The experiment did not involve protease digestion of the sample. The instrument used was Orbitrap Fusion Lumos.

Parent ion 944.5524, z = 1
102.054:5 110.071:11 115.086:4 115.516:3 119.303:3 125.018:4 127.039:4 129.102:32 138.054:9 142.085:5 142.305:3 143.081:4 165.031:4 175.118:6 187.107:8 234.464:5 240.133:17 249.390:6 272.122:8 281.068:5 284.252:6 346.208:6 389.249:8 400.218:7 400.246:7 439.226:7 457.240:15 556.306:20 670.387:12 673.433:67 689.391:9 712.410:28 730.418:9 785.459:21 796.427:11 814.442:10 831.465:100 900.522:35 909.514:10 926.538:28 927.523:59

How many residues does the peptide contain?
The peptide has 9 residues.

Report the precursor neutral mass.
943.545 Da [(m/z − 1.00728) × 1].

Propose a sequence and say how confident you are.
#1 AAEKGVRTL, 0.99

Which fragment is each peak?
102.054 [immonium E], 115.086 [a2+], 143.081 [b2+], 272.122 [b3+], 389.249 [y3+], 400.218 [b4+], 439.226 [b5-H2O+], 457.240 [b5+], 556.306 [b6+], 673.433 [y6+], 712.410 [b7+], 796.427 [b8-NH3+], 926.538 [p-H2O+], 927.523 [p-NH3+]